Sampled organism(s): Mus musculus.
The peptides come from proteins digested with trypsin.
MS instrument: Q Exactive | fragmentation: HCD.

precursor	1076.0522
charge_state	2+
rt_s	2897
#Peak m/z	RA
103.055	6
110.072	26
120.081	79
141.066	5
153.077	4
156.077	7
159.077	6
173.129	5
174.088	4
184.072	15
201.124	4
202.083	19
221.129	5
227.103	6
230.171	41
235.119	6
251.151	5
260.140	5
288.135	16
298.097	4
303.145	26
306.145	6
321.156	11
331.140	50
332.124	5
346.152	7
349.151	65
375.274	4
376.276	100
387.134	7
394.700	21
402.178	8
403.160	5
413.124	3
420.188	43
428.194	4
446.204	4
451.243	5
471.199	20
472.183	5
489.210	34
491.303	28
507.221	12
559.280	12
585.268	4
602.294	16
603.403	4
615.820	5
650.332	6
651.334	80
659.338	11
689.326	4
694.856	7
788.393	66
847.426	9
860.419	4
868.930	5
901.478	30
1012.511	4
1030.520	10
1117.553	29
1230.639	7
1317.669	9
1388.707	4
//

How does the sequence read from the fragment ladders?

Given a precursor m/z of 1076.0522 and a charge of 2+, the neutral mass equals 2150.090 Da.

y series, C-terminal end first, starting from the mass of water plus a proton (19.018):
y1 376.276: +357.258 = K(+229.16)
y2 491.303: +115.027 = D
y3 651.334: +160.031 = C(+57.02)
y4 788.393: +137.059 = H
y5 901.478: +113.085 = L/I
y6 1030.520: +129.042 = E
y7 1117.553: +87.033 = S
y8 1230.639: +113.086 = L/I
y9 1317.669: +87.030 = S
y10 1388.707: +71.038 = A
Gap between the last y ion and the whole peptide (MH+): 762.39 = a stretch that the mass alone does not identify

Combined: (762.39 Da)ASLSELHC(+57.02)DK(+229.16). These steps give only the mass of each gap. L is written for L/I.

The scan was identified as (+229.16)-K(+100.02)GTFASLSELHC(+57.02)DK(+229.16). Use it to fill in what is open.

- (+229.16)-K(+100.02)GTF: calculated 762.411, observed 762.39
Whole peptide: calculated 2150.108 Da, measured 2150.090.

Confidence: 0.90
Ion assignments:
y1	376.276
y3	651.334
imm F	120.081
y4	788.393
whole tag	230.171
y5	901.478
y7	1117.553
y2	491.303
imm H	110.072
internal GTF-H2O	288.135
y7²⁺	559.280
y9²⁺	659.338
y6	1030.520
y9	1317.669
y13²⁺	847.426
y8	1230.639
y10²⁺	694.856
internal GT	159.077
y9-H2O²⁺	650.332
internal GTF	306.145
internal LH	251.151
internal GT-H2O	141.066
internal SL-CO	173.129
y8²⁺	615.820
y10	1388.707
internal HC(+57.02)	298.097
internal SL	201.124
y6-H2O	1012.511
internal HC(+57.02)D	413.124